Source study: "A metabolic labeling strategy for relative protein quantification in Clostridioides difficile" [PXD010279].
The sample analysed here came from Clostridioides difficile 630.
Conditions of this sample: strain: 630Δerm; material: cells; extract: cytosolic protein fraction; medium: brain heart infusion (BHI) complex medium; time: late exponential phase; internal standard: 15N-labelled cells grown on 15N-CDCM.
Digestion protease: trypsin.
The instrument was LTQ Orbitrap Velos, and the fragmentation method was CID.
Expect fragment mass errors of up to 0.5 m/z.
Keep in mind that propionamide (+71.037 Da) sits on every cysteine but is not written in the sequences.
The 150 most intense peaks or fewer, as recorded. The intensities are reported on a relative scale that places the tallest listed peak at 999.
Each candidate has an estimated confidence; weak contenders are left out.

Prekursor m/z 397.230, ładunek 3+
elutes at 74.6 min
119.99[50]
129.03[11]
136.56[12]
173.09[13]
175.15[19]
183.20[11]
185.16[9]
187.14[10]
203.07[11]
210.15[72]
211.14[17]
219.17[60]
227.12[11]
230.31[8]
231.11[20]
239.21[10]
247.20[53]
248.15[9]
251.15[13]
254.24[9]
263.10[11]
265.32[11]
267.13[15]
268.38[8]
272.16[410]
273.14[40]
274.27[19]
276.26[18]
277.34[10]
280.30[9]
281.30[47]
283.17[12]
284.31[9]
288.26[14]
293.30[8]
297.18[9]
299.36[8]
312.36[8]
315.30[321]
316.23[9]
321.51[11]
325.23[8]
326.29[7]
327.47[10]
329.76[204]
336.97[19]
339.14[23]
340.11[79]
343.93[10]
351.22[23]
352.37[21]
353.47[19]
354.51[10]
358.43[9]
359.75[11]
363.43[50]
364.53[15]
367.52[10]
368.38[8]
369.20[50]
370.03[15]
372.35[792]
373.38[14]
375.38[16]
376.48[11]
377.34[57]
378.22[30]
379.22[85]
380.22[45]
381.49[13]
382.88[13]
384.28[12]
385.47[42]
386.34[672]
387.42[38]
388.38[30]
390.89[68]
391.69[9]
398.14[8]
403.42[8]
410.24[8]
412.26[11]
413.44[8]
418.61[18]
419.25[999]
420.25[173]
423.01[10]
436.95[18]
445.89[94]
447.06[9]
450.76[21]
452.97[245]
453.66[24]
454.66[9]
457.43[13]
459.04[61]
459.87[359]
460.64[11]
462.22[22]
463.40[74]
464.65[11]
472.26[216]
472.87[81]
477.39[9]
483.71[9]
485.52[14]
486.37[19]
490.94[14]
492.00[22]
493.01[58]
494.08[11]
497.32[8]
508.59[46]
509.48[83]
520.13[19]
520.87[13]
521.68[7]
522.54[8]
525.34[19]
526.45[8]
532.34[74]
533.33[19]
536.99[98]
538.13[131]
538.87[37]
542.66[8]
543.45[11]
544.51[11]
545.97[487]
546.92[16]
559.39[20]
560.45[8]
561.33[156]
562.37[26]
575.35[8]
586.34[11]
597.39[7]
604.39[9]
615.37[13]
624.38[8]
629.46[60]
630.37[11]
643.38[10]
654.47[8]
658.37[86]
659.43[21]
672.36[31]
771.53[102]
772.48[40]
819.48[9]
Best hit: VFKGEPLFPR
ID confidence: very high
PTMs: none
Molecular formula: C58H88N14O13
Monoisotopic mass: 1188.6655 Da
Explained intensity: 57%
Backbone bonds with an ion: 6 of 9
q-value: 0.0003
Source protein: Methionine--tRNA ligase (metG, Q181D9)
Protein positions: 501-510
Order taken from the database: K3-E5, P9-R10
Matched peaks: y_3 2+ 210.15 | a_2 219.17 | b_2 247.20 | y_2 272.16 | b_5 2+ 281.30 | y_5 2+ 315.30 | b_6 2+ 329.76 | b_7 2+ 386.34 | y_3 419.25 | y_3 isotope 420.25 | b_8 2+ 459.87 | y_8 2+ 472.26 | y_4 532.34 | y_4 isotope 533.33 | y_9-H2O 2+ 536.99 | y_9 2+ 545.97 | b_5 561.33 | b_5 isotope 562.37 | y_5 629.46 | y_5 isotope 630.37 | b_6 658.37 | b_6 isotope 659.43 | b_7 771.53 | b_7 isotope 772.48